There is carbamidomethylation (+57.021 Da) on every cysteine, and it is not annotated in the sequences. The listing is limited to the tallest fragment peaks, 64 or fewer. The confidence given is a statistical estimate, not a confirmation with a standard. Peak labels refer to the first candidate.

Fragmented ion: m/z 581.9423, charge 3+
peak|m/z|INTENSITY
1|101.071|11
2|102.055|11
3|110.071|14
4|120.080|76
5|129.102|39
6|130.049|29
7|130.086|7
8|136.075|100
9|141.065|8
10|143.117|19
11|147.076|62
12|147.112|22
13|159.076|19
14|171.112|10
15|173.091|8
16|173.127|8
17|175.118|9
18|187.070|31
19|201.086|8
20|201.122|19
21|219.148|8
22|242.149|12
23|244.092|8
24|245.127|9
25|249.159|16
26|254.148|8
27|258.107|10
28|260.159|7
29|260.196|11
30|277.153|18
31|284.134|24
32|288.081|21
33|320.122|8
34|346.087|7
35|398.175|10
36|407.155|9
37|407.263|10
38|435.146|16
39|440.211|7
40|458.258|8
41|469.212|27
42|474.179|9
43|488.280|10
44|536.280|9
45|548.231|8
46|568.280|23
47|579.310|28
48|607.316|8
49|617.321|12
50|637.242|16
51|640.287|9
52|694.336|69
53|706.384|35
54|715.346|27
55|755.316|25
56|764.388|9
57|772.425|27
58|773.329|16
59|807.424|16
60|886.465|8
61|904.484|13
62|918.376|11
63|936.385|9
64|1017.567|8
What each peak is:
147.08 y1
284.13 y2
398.18 y3
469.21 y4
568.28 y5
715.35 y6
187.07 b2
258.11 b3
130.05 y1-NH3
440.21 b5-H2O
159.08 a2
242.15 internal-LAG
244.09 internal-AGD
101.07 Q immonium
102.06 E immonium
110.07 H immonium
120.08 F immonium
Proposed sequence: GEASLAGDQSLFVANHQ (90%)
Mass error: -9.9 ppm | Explained intensity: 34% | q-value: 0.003 | Protein match: Fructose-bisphosphate aldolase (LOC116288771, A0A6P8H7K2) | Location: 342-358 | Measured neutral mass: 1742.805 Da | Termini: one end was not made by the enzyme | Order not shown by the fragments: G1-E2, S4-L11

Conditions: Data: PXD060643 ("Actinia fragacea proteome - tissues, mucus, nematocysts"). The sample derives from Actinia fragacea. Conditions of this sample: extract: SDT buffer protein extract, trypsin digest. enzyme=trypsin. Data were collected with HCD fragmentation on Q Exactive HF.